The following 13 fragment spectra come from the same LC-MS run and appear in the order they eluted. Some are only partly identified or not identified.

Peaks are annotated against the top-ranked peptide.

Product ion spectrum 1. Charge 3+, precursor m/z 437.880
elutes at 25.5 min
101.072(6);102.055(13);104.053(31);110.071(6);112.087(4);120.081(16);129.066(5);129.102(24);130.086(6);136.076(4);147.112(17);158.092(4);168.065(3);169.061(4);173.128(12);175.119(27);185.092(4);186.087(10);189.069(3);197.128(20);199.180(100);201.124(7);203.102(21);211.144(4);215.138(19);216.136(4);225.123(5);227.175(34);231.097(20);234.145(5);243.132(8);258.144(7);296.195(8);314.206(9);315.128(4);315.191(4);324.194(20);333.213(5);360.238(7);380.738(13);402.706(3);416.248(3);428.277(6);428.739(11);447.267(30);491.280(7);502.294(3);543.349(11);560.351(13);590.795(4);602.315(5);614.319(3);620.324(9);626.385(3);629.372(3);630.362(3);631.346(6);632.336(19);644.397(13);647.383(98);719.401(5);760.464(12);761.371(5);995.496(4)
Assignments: 147.11 (y1 +K) | 491.28 (y4 +SKE) | 620.32 (y5 +E) | 995.50 (y8 +EFV) | 590.80 (y10²⁺ +GQ) | 189.07 (b2 +MG) | 129.10 (y1-H2O) | 130.09 (y1-NH3) | 258.14 (y2-H2O) | 602.32 (y5-H2O) | 101.07 (imm Q) | 102.06 (imm E) | 104.05 (imm M) | 120.08 (imm F)
Best match: MGQEFVESKEK
How sure: probable
Formula: C56H90N14O20S | Theoretical neutral mass: 1310.6177 Da | Explained intensity: 19% | Bonds covered: 6 of 10 | Protein: Actin-binding protein WASF2 (WASF2, Q9Y6W5) | Taxon: Homo sapiens | Residues whose order the peaks leave open: E4-V6, S8-E10
Probably mixed in: LLSISGKR/2 at m/z 437.28, with 175.12 (y1) | 227.18 (b2) | 314.21 (b3) | 360.24 (y3) | 447.27 (y4) | 560.35 (y5) | 647.38 (y6) | 760.46 (y7)

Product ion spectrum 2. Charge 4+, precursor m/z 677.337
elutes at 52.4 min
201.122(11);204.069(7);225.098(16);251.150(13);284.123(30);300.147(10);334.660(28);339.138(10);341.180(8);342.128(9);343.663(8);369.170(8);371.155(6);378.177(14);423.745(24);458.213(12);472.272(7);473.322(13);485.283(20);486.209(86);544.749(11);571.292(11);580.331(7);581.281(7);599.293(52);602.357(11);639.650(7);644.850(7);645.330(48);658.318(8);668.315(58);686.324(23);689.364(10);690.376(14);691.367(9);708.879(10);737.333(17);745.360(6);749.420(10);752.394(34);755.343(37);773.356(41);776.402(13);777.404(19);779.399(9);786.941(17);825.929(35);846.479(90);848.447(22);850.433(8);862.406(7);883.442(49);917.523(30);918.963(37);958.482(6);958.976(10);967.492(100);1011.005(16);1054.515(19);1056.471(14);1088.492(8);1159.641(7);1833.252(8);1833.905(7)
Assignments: 473.32 (y4) | 602.36 (y5 +E) | 749.42 (y6 +F) | 846.48 (y7 +P) | 423.75 (y7²⁺) | 917.52 (y8 +A) | 1159.64 (y10 +NK) | 580.33 (y10²⁺) | 644.85 (y11²⁺ +E) | 708.88 (y12²⁺ +Q) | 752.39 (y13²⁺ +S) | 825.93 (y14²⁺ +F) | 883.44 (y15²⁺ +D) | 918.96 (y16²⁺ +A) | 967.49 (y17²⁺ +P) | 645.33 (y17³⁺) | 1011.01 (y18²⁺ +S) | 1054.52 (y19²⁺ +S) | 225.10 (b2 +HS) | 339.14 (b4 +GG) | 486.21 (b5 +F) | 599.29 (b6 +L) | 300.15 (b6²⁺) | 686.32 (b7 +S) | 343.66 (b7²⁺) | 773.36 (b8 +S) | 1056.47 (b11 +PAD) | 958.48 (y17-H2O²⁺) | 958.98 (y17-NH3²⁺) | 581.28 (b6-H2O) | 668.32 (b7-H2O) | 334.66 (b7-H2O²⁺) | 755.34 (b8-H2O) | 378.18 (b8-H2O²⁺) | 458.21 (a5) | 571.29 (a6) | 745.36 (a8) | 201.12 (internal LS) | 284.12 (internal PAD) | 371.16 (internal SPAD)
Best match: HSGGFLSSPADFSQENKAPFEAVKR
How sure: confident
Formula: C120H180N34O38 | Theoretical neutral mass: 2705.3198 Da | Explained intensity: 80% | Bonds covered: 18 of 24 | Protein: Lysine-specific demethylase 3B (KDM3B, Q7LBC6) | Taxon: Homo sapiens | Residues whose order the peaks leave open: H1-S2, N16-K17, A22-R25

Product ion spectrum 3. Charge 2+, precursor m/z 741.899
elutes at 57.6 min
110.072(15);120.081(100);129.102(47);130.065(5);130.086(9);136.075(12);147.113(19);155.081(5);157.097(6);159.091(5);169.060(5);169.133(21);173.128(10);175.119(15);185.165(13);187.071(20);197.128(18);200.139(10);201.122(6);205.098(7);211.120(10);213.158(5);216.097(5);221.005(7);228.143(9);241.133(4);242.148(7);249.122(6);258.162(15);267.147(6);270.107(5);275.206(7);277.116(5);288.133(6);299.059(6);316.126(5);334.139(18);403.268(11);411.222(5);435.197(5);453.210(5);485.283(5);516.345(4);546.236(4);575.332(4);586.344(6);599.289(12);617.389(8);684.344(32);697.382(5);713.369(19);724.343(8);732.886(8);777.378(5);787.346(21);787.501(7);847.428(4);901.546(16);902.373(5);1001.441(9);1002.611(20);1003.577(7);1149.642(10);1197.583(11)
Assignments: 147.11 (y1 +K) | 275.21 (y2 +K) | 403.27 (y4 +GA) | 516.35 (y5 +L) | 617.39 (y6 +T) | 787.50 (y8 +GL) | 901.55 (y9 +N) | 1149.64 (y11 +FT) | 575.33 (y11²⁺) | 187.07 (b2 +EG) | 334.14 (b3 +F) | 129.10 (y1-H2O) | 130.09 (y1-NH3) | 169.06 (b2-H2O) | 316.13 (b3-H2O) | 732.89 (p-H2O²⁺) | 242.15 (internal LGA) | 453.21 (internal GFFT) | 120.08 (imm F)
Best match: EGFFTNGLTLGAKK
How sure: confident
Formula: C68H107N17O20 | Theoretical neutral mass: 1481.7878 Da | Explained intensity: 43% | Bonds covered: 9 of 13 | Protein: Profilin-2 (PFN2, P35080) | Taxon: Homo sapiens | Residues whose order the peaks leave open: E1-G2, F4-T5, G7-L8, G11-A12

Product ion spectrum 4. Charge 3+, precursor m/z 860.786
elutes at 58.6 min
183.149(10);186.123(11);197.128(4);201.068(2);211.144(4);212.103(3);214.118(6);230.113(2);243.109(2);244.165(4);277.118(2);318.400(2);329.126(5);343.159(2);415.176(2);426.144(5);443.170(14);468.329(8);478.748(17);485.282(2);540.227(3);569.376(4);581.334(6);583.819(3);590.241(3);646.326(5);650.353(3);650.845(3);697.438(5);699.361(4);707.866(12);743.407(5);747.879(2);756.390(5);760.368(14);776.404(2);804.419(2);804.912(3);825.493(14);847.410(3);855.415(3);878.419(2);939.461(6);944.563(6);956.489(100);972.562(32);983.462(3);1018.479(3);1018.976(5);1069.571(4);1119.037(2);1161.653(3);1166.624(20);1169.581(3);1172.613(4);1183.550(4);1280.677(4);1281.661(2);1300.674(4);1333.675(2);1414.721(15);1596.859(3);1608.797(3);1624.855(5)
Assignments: 646.33 (y6) | 760.37 (y7 +N) | 956.49 (y9 +PV) | 478.75 (y9²⁺) | 1069.57 (y10 +L) | 1166.62 (y11 +P) | 583.82 (y11²⁺) | 1280.68 (y12 +N) | 1608.80 (y15 +PCQ) | 468.33 (b4) | 569.38 (b5 +T) | 697.44 (b6 +Q) | 825.49 (b7 +Q) | 972.56 (b8 +F) | 1172.61 (b10 +PC) | 1300.67 (b11 +Q) | 650.85 (b11²⁺) | 1414.72 (b12 +N) | 707.87 (b12²⁺) | 756.39 (b13²⁺ +P) | 1624.86 (b14 +L) | 939.46 (y9-NH3) | 699.36 (b12-NH3²⁺) | 747.88 (b13-NH3²⁺) | 804.42 (b14-NH3²⁺) | 944.56 (a8) | 1596.86 (a14) | 183.15 (internal PL-CO) | 186.12 (internal VN-CO) | 197.13 (internal PV) | 201.07 (internal PC) | 211.14 (internal PL) | 212.10 (internal NP) | 214.12 (internal VN) | 230.11 (internal TQ) | 243.11 (internal QN) | 329.13 (internal PCQ) | 443.17 (internal PCQN) | 540.23 (internal PCQNP)
Best match: RVLVTQQFPCQNPLPVNSGQAQR
How sure: confident
Formula: C111H182N36O33S | Theoretical neutral mass: 2579.3391 Da | Explained intensity: 83% | Bonds covered: 12 of 22 | Protein: Aurora kinase A (AURKA, O14965) | Taxon: Homo sapiens | Residues whose order the peaks leave open: R1-V4, P9-C10, P15-V16, S18-R23

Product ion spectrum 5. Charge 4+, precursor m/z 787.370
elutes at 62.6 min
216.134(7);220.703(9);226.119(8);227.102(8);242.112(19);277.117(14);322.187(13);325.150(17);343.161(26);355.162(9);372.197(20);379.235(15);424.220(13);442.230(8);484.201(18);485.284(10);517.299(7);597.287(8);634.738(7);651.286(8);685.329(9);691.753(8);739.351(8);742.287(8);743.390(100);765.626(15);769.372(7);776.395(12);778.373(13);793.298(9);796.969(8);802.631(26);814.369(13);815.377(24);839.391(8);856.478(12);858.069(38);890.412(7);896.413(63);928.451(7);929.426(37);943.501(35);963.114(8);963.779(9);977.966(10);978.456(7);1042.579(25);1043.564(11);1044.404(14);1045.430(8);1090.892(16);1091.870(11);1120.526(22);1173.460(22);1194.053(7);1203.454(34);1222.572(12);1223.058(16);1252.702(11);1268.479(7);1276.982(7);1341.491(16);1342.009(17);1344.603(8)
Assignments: 322.19 (y2 +FR) | 685.33 (y5 +YEA) | 814.37 (y6 +E) | 1173.46 (y9 +EDD) | 651.29 (y10²⁺ +K) | 977.97 (y16²⁺) | 1120.53 (y19²⁺ +GID) | 1194.05 (y20²⁺ +F) | 1222.57 (y21²⁺ +G) | 815.38 (y21³⁺) | 858.07 (y23³⁺ +GA) | 896.41 (y24³⁺ +D) | 929.43 (y25³⁺ +V) | 963.11 (y26³⁺ +T) | 778.37 (b23³⁺) | 242.11 (b3-H2O) | 343.16 (b4-H2O) | 442.23 (b5-H2O) | 1223.06 (b24-NH3²⁺)
Best match: GTTTVDGAGFGIDRPAELSKEDDEYEAFR
How sure: probable
Formula: C135H204N36O51 | Theoretical neutral mass: 3145.4476 Da | Explained intensity: 37% | Bonds covered: 13 of 28 | Protein: SURP and G-patch domain-containing protein 1 (SUGP1, Q8IWZ8) | Taxon: Homo sapiens | Residues whose order the peaks leave open: G1-T3, G7-A8, G11-D13, R14-S19, E21-D23, Y25-A27, F28-R29

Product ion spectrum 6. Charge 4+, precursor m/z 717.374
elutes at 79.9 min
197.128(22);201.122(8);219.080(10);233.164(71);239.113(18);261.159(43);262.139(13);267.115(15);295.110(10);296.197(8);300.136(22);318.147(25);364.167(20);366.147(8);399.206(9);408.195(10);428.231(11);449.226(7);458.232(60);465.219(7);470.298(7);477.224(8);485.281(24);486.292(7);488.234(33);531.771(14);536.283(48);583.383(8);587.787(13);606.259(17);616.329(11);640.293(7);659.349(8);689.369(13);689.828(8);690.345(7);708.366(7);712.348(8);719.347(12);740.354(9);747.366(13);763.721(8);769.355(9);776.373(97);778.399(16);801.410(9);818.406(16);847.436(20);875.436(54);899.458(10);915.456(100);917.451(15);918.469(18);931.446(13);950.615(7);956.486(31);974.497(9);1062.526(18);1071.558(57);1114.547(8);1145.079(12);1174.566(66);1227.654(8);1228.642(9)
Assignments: 262.14 (y2 +DK) | 488.23 (y4 +PE) | 616.33 (y5 +K) | 747.37 (y6 +M) | 818.41 (y7 +A) | 915.46 (y8 +P) | 458.23 (y8²⁺) | 1062.53 (y9 +F) | 531.77 (y9²⁺) | 1145.08 (y20²⁺) | 899.46 (y23³⁺ +M[+15.9949]FL) | 318.15 (b3 +VAM[+15.9949]) | 465.22 (b4 +F) | 740.35 (b13²⁺) | 449.23 (y8-H2O²⁺) | 300.14 (b3-H2O) | 931.45 (b9-CH4SO) | 366.15 (internal AM[+15.9949]F) | 408.20 (internal M[+15.9949]FL) | 428.23 (internal PAMK) | 470.30 (internal IKEV)
Best match: VAM[+15.9949]FLTDSNNIKEVLLFPAMKPEDK
How sure: confident
Formula: C129H208N30O39S2 | Theoretical neutral mass: 2865.4656 Da | Explained intensity: 32% | Bonds covered: 12 of 24 | Protein: Lysine--tRNA ligase (KARS1, Q15046) | Taxon: Homo sapiens | Residues whose order the peaks leave open: V1-A2, T6-E13, V14-L16, P22-E23, D24-K25
Probably mixed in: FICPVVGLEMNGR/2 at m/z 717.87, with 261.16 (b2) | 364.17 (b3) | 477.22 (y4) | 719.35 (y6) | 776.37 (y7) | 875.44 (y8) | 1071.56 (y10) | 1174.57 (y11)

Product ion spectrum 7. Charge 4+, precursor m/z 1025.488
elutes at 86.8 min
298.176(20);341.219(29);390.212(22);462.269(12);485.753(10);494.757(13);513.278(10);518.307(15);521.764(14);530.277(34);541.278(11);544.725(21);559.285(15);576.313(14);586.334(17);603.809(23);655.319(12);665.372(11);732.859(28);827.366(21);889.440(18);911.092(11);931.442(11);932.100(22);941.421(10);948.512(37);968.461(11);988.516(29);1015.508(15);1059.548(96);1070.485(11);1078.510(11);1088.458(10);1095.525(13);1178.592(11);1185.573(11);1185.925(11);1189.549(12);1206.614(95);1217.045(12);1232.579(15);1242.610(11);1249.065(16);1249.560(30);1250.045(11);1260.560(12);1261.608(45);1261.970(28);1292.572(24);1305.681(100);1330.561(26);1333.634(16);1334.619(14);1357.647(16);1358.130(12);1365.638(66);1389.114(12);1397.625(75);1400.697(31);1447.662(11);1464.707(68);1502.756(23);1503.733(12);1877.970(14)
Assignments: 390.21 (y3 +GWK) | 518.31 (y4 +K) | 665.37 (y5 +F) | 948.51 (y7 +PW) | 1464.71 (y12) | 732.86 (y12²⁺) | 1070.49 (y18²⁺) | 1249.07 (y21²⁺ +GWN) | 1292.57 (y22²⁺ +S) | 1397.63 (y24²⁺ +PI) | 932.10 (y24³⁺) | 462.27 (b4) | 576.31 (b5 +N) | 889.44 (b8 +PDT) | 988.52 (b9 +V) | 494.76 (b9²⁺) | 1059.55 (b10 +A) | 530.28 (b10²⁺) | 1206.61 (b11 +F) | 603.81 (b11²⁺) | 1305.68 (b12 +V) | 1078.51 (y8-NH3) | 1447.66 (y12-NH3) | 1365.64 (y24-CH4SO²⁺) | 1389.11 (y24-NH3²⁺) | 559.29 (b5-NH3) | 485.75 (b9-H2O²⁺) | 521.76 (b10-NH3²⁺) | 1357.65 (b25-H2O²⁺) | 1358.13 (b25-NH3²⁺) | 298.18 (internal PIS) | 541.28 (internal PISGW) | 655.32 (internal PISGWN) | 1249.56 (y21²⁺ iso1)
Best match: KIGYNPDTVAFVPISGWNGDNM[+15.9949]LEPSANM[+15.9949]PWFKGWK
How sure: probable
Formula: C189H272N46O53S2 | Theoretical neutral mass: 4097.9444 Da | Explained intensity: 67% | Bonds covered: 15 of 35 | Residues whose order the peaks leave open: K1-Y4, P6-T8, P13-I14, G16-N18, G19-E24, P25-M29, P30-W31, G34-K36

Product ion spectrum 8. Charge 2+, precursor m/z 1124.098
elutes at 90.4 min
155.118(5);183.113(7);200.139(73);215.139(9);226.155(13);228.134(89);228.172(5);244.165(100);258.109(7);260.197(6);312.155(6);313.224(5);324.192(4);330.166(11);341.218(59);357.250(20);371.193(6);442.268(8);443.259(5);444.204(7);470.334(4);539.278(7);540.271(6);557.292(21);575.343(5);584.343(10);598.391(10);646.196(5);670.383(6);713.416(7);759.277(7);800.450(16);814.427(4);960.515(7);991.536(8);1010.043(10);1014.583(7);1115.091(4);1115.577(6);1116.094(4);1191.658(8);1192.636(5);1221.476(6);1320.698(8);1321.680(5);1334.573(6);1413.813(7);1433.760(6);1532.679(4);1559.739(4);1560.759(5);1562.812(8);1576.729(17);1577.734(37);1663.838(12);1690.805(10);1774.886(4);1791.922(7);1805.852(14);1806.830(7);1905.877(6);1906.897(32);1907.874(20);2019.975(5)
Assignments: 260.20 (y2 +LK) | 575.34 (y5 +SEV) | 991.54 (y9) | 1191.66 (y11 +SL) | 1320.70 (y12 +E) | 1433.76 (y13 +L) | 1562.81 (y14 +E) | 1663.84 (y15 +T) | 1791.92 (y16 +Q) | 960.52 (y17²⁺ +K) | 1010.04 (y18²⁺ +V) | 584.34 (b5) | 814.43 (b7 +TE) | 800.45 (y7-NH3) | 1774.89 (y16-NH3) | 1115.09 (p-H2O²⁺) | 1115.58 (p-NH3²⁺)
Best match: LDVKQTELESLSSELSEVLK
How sure: confident
Formula: C97H167N23O37 | Theoretical neutral mass: 2246.1893 Da | Explained intensity: 15% | Bonds covered: 11 of 19 | Protein: Golgin subfamily A member 4 (GOLGA4, Q13439) | Taxon: Homo sapiens | Residues whose order the peaks leave open: L1-D2, S10-L11, S12-L15, S16-V18, L19-K20
Probably mixed in: NLITDICTEQCTLSDQLLPK/2 at m/z 1124.56, with 228.13 (b2) | 244.17 (y2) | 341.22 (b3) | 357.25 (y3) | 442.27 (b4) | 470.33 (y4) | 557.29 (b5) | 598.39 (y5) | 713.42 (y6) | 1014.58 (y9)

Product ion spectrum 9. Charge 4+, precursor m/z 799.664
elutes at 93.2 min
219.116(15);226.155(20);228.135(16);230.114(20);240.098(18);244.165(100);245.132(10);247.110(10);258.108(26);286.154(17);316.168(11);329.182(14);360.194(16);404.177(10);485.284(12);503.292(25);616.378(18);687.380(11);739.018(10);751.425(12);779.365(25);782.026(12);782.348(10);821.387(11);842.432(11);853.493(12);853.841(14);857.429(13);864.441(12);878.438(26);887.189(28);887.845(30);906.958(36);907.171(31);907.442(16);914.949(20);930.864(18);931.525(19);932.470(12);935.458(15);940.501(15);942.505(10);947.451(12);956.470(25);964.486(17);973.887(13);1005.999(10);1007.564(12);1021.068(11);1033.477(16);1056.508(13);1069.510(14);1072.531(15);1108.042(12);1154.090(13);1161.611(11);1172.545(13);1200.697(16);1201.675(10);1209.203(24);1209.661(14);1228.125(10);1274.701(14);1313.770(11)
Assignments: 864.44 (y16²⁺) | 914.95 (y17²⁺ +T) | 964.49 (y18²⁺ +V) | 247.11 (b2 +M[+15.9949]V) | 360.19 (b3 +L) | 687.38 (b6 +VDL) | 940.50 (b9 +PGV) | 1006.00 (y19-H2O²⁺) | 219.12 (a2)
Best match: M[+15.9949]VLVDLPGVINTVTSGM[+15.9949]APDTKETIFSISK
How sure: possible

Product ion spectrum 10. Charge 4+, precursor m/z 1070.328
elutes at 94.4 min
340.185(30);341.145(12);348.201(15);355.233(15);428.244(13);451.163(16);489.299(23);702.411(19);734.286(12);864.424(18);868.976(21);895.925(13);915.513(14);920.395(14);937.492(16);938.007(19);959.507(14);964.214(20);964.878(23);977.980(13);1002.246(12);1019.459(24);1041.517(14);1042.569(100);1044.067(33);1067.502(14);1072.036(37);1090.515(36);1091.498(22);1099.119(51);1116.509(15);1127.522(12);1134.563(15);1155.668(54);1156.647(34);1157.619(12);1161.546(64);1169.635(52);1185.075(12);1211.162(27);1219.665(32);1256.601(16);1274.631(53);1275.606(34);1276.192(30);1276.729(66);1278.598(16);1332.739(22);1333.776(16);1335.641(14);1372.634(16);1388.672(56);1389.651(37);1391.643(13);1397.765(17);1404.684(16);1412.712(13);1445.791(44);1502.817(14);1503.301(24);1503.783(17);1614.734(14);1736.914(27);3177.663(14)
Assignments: 489.30 (y4) | 702.41 (y6 +NV) | 959.51 (y8 +QE) | 1169.64 (y10 +PL) | 1736.91 (y15) | 868.98 (y15²⁺) | 937.49 (y16²⁺ +H) | 1042.57 (y18²⁺ +PL) | 1099.12 (y19²⁺ +L) | 1155.67 (y20²⁺ +L) | 1219.67 (y21²⁺ +Q) | 1445.79 (y25²⁺) | 964.21 (y25³⁺) | 1502.82 (y26²⁺ +N) | 1002.25 (y26³⁺) | 428.24 (b4) | 920.40 (b8) | 1019.46 (b9 +V) | 1090.52 (b10 +A) | 1161.55 (b11 +A) | 1274.63 (b12 +I) | 1388.67 (b13 +N) | 1614.73 (b15 +PE) | 864.42 (b16²⁺ +L) | 1041.52 (b19²⁺ +LQL) | 1211.16 (y21-NH3²⁺) | 1256.60 (b12-H2O) | 340.19 (internal PEL) | 341.15 (internal NPE) | 348.20 (internal PLH) | 355.23 (internal LLQ)
Best match: GKEIDFDDVAAINPELLQLLPLHPKDNLPLQENVTIQK
How sure: probable
Formula: C193H313N49O60 | Theoretical neutral mass: 4277.2947 Da | Explained intensity: 57% | Bonds covered: 19 of 37 | Protein: Kinesin-like protein KIF2C (KIF2C, Q99661) | Taxon: Homo sapiens | Residues whose order the peaks leave open: G1-I4, D5-D8, P14-E15, P21-L22, P24-L28, P29-L30, Q31-E32, N33-V34, T35-K38

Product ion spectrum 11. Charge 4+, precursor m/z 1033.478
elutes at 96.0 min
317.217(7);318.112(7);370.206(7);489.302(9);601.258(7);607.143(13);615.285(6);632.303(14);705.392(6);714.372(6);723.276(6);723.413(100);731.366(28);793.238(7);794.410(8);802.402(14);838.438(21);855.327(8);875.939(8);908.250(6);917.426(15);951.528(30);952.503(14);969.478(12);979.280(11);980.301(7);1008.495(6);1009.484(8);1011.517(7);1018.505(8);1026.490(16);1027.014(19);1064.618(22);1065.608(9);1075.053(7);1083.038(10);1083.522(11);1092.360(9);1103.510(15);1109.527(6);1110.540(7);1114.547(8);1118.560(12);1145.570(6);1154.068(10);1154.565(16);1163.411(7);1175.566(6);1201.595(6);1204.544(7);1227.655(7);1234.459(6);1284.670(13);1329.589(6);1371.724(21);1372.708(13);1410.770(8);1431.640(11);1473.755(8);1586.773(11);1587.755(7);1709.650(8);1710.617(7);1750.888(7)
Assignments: 317.22 (y3 +VAK) | 489.30 (y5 +TA) | 723.41 (y7 +PH) | 838.44 (y8 +D) | 951.53 (y9 +L) | 1064.62 (y10 +I) | 1227.66 (y11 +Y) | 1284.67 (y12 +G) | 1371.72 (y13 +S) | 969.48 (y18²⁺) | 1026.49 (y19²⁺ +N) | 1083.04 (y20²⁺ +I) | 1118.56 (y21²⁺ +A) | 1154.07 (y22²⁺ +A) | 370.21 (b3 +LQQ) | 632.30 (b5 +DF) | 731.37 (b6 +V) | 802.40 (b7 +A) | 917.43 (b8 +D) | 1103.51 (b9 +W) | 705.39 (y7-H2O) | 1145.57 (y22-NH3²⁺) | 1201.60 (y23-H2O²⁺) | 615.29 (b5-NH3) | 1154.57 (y22²⁺ iso1)
Best match: LQQDFVADWCSEGECLAAINSTYNTSGYILDPHTAVAK
How sure: confident
Formula: C181H272N46O61S2 | Theoretical neutral mass: 4129.9037 Da | Explained intensity: 57% | Bonds covered: 20 of 37 | Protein: Threonine synthase-like 1 (THNSL1, Q8IYQ7) | Taxon: Homo sapiens | Residues whose order the peaks leave open: L1-Q3, D4-F5, C10-L16, S21-T25, P32-H33, T34-A35, V36-K38

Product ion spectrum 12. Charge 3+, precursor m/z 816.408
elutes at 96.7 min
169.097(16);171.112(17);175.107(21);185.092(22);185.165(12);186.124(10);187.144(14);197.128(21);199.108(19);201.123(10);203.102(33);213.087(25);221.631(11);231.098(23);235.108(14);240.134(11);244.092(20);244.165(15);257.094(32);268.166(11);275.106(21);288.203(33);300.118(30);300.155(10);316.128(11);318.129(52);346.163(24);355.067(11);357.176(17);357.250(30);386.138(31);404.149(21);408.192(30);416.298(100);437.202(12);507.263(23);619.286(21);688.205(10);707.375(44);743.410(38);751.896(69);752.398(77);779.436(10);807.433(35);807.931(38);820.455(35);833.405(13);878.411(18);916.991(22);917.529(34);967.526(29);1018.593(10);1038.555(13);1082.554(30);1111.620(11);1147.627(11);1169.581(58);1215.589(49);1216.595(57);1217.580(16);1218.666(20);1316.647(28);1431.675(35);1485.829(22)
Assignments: 917.53 (y8) | 1018.59 (y9 +T) | 1147.63 (y10 +E) | 1218.67 (y11 +A) | 1485.83 (y14 +PAV) | 743.41 (y14²⁺) | 275.11 (b2 +[+42.0106]-MT) | 404.15 (b3 +E) | 186.12 (y2-H2O) | 257.09 (b2-H2O) | 386.14 (b3-H2O)
Best match: [+42.0106]-MTEWETAAPAVAETPDIKLFGK
How sure: probable
Formula: C111H171N25O35S | Theoretical neutral mass: 2446.2090 Da | Explained intensity: 15% | Bonds covered: 7 of 21 | Protein: Small ribosomal subunit protein uS7 (RPS5, P46782) | Taxon: Homo sapiens | Residues whose order the peaks leave open: M1-T2, W4-A8, P9-V11, P15-K22
Probably mixed in: TTDFSDFLSIVGCTK/2 at m/z 817.39, with 203.10 (b2) | 318.13 (b3) | 408.19 (y4) | 707.38 (y7) | 820.46 (y8) | 967.53 (y9) | 1082.55 (y10) | 1169.58 (y11) | 1316.65 (y12) | 1431.68 (y13)

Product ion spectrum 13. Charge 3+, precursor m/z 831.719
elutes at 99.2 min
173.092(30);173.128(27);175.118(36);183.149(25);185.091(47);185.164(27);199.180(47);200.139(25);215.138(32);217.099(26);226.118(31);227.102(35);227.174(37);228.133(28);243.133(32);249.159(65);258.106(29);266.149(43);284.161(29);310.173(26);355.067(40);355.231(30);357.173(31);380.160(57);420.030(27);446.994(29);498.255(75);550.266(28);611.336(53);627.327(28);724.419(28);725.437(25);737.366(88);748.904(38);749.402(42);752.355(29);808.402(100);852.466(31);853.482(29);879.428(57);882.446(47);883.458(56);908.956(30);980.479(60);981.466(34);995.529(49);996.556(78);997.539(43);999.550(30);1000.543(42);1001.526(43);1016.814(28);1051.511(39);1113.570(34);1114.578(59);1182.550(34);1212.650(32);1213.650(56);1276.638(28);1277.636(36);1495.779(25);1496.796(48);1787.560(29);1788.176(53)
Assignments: 737.37 (y7) | 808.40 (y8 +A) | 879.43 (y9 +A) | 980.48 (y10 +T) | 1051.51 (y11 +A) | 217.10 (b2 +LC) | 380.16 (b3 +Y) | 550.27 (b5 +VA) | 1182.55 (b10)
Best match: LCYVALDFEQEMATAASSSSLEK
How sure: probable
Formula: C107H169N25O39S2 | Theoretical neutral mass: 2492.1451 Da | Explained intensity: 19% | Bonds covered: 9 of 22 | Residues whose order the peaks leave open: L1-C2, V4-A5, L6-Q10, E11-M12, S17-K23
Probably mixed in: LLQDQGLNIPSVVNFQIISTYK/3 at m/z 830.79, with 227.17 (b2) | 310.17 (y2) | 355.23 (b3) | 498.26 (y4) | 611.34 (y5) | 724.42 (y6) | 999.55 (y8) | 1212.65 (y10)

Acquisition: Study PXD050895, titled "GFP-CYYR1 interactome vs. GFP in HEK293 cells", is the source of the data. The sample under study is from Homo sapiens. Sample conditions: strain: HEK293; material: cell lysate; extract: GFP-Trap affinity pull-down. Proteolysis: trypsin. Spectra from Q Exactive HF-X, fragmentation method HCD.